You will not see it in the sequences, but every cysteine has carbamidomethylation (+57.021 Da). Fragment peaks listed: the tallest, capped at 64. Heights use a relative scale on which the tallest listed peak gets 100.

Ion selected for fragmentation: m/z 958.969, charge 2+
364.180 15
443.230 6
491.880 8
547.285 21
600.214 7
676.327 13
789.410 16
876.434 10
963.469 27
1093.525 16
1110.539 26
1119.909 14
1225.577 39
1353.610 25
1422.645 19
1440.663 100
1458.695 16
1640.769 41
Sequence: YLSLSQDFSSLESQNAK - confident, 99%
Theoretical neutral mass: 1915.9163 Da | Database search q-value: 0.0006 | Neutral mass: 1915.923 Da | Stretches of unproven order: Y1-L2, S13-K17
Annotated peaks:
mz,ion
1440.663,y13
1640.769,y15
1225.577,y11
963.469,y9
1110.539,y10
1353.610,y12
547.285,y5
1422.645,y13-H2O
789.410,y7
1093.525,y10-NH3
364.180,b3
676.327,y6
876.434,y8
443.230,y4-NH3

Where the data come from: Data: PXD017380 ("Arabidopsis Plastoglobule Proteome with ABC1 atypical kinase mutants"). Biological source: Arabidopsis thaliana. Sample conditions: strain: Col-0; time: 2.5 weeks growth; medium: soil, 16 hour photoperiod. Proteolysis was carried out with trypsin. What were the spectra measured on? Q Exactive.